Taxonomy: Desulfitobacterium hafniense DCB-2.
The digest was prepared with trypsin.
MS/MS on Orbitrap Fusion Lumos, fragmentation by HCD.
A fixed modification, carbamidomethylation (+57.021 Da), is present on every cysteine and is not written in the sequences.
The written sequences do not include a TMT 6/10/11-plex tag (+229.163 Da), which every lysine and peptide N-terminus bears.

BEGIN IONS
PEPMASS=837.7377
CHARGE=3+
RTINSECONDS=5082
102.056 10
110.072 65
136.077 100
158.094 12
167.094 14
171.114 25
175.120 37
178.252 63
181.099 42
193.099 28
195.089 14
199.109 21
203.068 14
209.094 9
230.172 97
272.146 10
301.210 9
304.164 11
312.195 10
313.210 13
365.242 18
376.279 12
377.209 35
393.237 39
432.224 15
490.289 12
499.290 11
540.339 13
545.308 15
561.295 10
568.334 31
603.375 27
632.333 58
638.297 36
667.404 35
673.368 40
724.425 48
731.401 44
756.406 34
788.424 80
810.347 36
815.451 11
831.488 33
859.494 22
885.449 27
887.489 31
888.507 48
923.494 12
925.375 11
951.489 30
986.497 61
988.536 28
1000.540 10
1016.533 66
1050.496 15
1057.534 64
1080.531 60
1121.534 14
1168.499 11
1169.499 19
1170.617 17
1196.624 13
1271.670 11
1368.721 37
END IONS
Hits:
- YPLIDGHGNFGSVDGDSAAAM[+31.9898]R	80%
Peak annotations:
Imm-H 110.072
Imm-Y 136.077
y1-17 158.094
y1 175.120
tag ion 230.172
a1 365.242
b1 393.237
b2 490.289
b3 603.375
y6 638.297
y8 810.347
b5 831.488
b6 888.507
y9 925.375
y12 1168.499